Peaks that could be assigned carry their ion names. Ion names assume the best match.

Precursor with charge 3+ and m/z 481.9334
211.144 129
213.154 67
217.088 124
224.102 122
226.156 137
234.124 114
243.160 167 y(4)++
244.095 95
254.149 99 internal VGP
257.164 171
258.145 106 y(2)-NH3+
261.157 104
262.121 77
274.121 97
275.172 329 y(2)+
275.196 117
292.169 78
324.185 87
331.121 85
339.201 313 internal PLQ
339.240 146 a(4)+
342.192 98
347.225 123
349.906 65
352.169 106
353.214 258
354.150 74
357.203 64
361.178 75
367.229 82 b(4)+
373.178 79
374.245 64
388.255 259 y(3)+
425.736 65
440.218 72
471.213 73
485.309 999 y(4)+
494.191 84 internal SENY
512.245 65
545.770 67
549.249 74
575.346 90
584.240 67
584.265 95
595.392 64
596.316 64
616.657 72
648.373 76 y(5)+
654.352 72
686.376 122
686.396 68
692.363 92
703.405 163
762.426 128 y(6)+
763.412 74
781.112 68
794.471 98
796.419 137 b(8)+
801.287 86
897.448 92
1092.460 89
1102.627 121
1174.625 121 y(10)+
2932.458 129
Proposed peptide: LVGPVSENYPLQK, probability 99%
PTMs: none; Molecular formula: C66H106N16O20; Intensity explained: 39%; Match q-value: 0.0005; Stretches of unproven order: L1-G3, V5-E7, Q12-K13

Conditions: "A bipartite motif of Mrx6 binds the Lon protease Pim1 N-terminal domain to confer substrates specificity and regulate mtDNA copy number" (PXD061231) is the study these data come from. The sample under study is from Saccharomyces cerevisiae. Recorded for this sample: material: mitochondria. Protease used: trypsin. The spectra were recorded on impact II. The peak lists were processed by MaxQuant, which moves fragments of known charge to their 1+ m/z.